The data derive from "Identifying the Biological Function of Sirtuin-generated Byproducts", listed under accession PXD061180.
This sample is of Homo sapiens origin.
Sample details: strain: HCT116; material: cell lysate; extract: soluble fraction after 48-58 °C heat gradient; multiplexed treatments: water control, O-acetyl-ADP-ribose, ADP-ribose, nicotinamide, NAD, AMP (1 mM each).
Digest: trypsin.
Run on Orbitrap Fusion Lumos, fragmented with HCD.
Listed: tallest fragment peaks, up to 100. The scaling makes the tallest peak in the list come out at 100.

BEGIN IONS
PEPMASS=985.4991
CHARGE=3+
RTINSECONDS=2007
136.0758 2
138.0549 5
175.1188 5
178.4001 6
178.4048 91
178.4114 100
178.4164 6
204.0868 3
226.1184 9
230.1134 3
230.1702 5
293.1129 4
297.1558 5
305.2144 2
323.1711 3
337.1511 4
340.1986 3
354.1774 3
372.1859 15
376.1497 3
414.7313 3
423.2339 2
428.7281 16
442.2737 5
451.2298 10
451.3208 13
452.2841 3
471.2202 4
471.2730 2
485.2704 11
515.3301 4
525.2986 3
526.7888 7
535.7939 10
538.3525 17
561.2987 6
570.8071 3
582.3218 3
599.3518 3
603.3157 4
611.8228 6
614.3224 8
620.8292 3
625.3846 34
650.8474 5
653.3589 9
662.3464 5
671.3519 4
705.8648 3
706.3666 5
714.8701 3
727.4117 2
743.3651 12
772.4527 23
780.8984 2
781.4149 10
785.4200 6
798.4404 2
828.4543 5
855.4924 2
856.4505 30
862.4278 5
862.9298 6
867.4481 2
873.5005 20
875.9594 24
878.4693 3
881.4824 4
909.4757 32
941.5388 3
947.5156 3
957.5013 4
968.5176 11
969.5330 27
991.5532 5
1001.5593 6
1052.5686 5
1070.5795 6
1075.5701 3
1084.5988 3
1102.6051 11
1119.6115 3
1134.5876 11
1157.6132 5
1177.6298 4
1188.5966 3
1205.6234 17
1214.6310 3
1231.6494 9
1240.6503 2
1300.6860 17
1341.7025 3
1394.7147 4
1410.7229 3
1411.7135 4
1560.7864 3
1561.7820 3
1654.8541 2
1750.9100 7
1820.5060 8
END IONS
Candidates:
1. (+304.21)-HGDEIITSTTSNYETQTFSSK(+304.21) [0.99]
PTMs: a TMTpro tag on the N-terminus and a TMTpro tag on K21 | Chemical formula: C115[13C]14H202N28[15N]4O46 | Intensity explained: 40% | Cleavages seen: 16 of 20 | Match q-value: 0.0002 | Source protein: Pre-mRNA-processing-splicing factor 8 (PRPF8, Q6P2Q9) | Organism: Homo sapiens
Peak annotations: 136.0758 -> immonium Y, 305.2144 -> whole tag, 372.1859 -> b4^2+, 428.7281 -> b5^2+, 442.2737 -> b1, 451.3208 -> y1, 485.2704 -> b6^2+, 526.7888 -> b7-H2O^2+, 535.7939 -> b7^2+, 538.3525 -> y2, 614.3224 -> b3, 620.8292 -> b9-H2O^2+, 625.3846 -> y3, 671.3519 -> b10-H2O^2+, 714.8701 -> b11-H2O^2+, 743.3651 -> b4, 772.4527 -> y4, 780.8984 -> b12^2+, 828.4543 -> a5, 855.4924 -> y5-H2O, 856.4505 -> b5, 862.4278 -> b13^2+, 862.9298 -> b13^2+ iso1, 873.5005 -> y5, 941.5388 -> a6, 969.5330 -> b6, 1001.5593 -> y6, 1052.5686 -> b7-H2O, 1070.5795 -> b7, 1084.5988 -> y7-H2O, 1102.6051 -> y7, 1157.6132 -> b8, 1214.6310 -> y8-NH3, 1231.6494 -> y8, 1240.6503 -> b9-H2O, 1341.7025 -> b10-H2O, 1394.7147 -> y9, 1560.7864 -> b12, 1561.7820 -> b12 iso1